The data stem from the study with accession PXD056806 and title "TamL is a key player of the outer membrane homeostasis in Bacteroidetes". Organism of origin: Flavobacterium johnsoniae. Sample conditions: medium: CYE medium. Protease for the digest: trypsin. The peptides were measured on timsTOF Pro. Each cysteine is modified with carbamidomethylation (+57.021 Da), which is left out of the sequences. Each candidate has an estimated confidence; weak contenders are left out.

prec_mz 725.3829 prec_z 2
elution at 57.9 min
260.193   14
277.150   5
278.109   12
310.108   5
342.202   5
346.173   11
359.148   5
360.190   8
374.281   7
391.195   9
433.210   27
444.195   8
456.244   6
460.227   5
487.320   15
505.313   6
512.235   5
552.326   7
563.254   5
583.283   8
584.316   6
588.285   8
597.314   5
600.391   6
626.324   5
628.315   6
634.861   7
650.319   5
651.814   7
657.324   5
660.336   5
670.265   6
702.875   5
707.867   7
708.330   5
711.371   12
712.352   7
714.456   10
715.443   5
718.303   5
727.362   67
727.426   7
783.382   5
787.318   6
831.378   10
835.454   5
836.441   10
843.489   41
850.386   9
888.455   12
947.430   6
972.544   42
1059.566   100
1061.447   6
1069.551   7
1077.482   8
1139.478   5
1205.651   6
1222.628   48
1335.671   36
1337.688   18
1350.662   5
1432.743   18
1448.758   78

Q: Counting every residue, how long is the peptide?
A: 12 residues long.

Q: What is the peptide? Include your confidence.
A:
* INYSEENLNLIK: 99%

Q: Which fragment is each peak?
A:
260.193: y2
391.195: b3
460.227: b4-H2O
487.320: y4
660.336: y11-NH3++
714.456: y6
718.303: b6-H2O
843.489: y7
972.544: y8
1059.566: y9
1077.482: b9
1222.628: y10